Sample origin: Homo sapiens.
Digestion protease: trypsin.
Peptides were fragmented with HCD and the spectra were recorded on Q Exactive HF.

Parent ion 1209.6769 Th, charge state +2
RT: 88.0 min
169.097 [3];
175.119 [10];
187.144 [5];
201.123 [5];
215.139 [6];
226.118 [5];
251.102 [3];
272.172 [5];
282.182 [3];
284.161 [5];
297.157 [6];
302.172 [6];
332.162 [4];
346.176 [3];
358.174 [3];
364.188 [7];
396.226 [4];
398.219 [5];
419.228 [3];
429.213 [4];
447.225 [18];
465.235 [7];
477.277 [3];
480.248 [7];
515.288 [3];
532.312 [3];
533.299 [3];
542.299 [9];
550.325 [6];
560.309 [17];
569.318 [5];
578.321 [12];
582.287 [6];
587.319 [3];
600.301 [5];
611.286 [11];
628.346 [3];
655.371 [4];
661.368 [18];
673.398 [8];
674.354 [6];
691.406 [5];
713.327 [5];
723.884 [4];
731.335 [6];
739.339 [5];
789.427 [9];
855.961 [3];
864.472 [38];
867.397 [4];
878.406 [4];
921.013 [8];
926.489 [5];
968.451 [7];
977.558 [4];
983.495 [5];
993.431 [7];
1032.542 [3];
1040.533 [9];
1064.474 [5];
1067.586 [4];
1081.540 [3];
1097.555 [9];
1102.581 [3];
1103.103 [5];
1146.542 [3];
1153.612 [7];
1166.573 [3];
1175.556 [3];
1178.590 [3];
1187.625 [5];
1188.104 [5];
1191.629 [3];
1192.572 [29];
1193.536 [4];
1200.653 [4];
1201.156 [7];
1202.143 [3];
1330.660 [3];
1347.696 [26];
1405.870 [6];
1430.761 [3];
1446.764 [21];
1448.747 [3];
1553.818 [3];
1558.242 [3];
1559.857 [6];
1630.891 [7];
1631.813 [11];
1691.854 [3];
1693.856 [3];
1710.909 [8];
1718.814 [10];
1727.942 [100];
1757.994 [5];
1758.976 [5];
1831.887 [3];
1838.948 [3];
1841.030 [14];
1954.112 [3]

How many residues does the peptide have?
Residue count: 20.

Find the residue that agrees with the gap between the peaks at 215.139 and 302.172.
Subtraction gives 87.033, which matches the residue mass of serine (S) (87.032).

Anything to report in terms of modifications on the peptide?
The answer is yes: carbamidomethylation on H11.

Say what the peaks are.
int PA = 169.097, y1 = 175.119, a2 = 187.144, int LS = 201.123, b2 = 215.139, int QP = 226.118, int SY = 251.102, int LPA = 282.182, b3-18 = 284.161, b3 = 302.172, int LSY-18 = 346.176, int LSY = 364.188, b4-18 = 447.225, b4 = 465.235, a5 = 550.325, b5-18 = 560.309, b5 = 578.321, y5 = 661.368, b6-18 = 673.398, y10^2+ = 674.354, b6 = 691.406, y11^2+ = 723.884, y6 = 789.427, y14-17^2+ = 855.961, y14^2+ = 864.472, y15^2+ = 921.013, y7 = 926.489, y16^2+ = 977.558, y8 = 1040.533, y9 = 1153.612, prec-18^2+ = 1200.653, prec-17^2+ = 1201.156, y10-17 = 1330.660, y10 = 1347.696, y11 = 1446.764, y12 = 1559.857, y13 = 1630.891, y14-17 = 1710.909, y14 = 1727.942, b15 = 1757.994, y15 = 1841.030, y16 = 1954.112

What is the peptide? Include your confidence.
TLSYLLPAIVH[+57.0215]INHQPFLER 90%

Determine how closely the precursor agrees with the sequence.
Theory gives m/z 1209.6683; the error is then +7.1 ppm.

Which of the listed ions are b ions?
b2, b3, b4, b5, b6 and b15.

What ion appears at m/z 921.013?
The signal at m/z 921.013 corresponds to y15^2+, namely the last 15 residues (LPAIVHINHQPFLER), charge 2+.

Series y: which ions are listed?
y1, y5, y6, y7, y8, y9, y10, y11, y12, y13, y14, y15 and y16.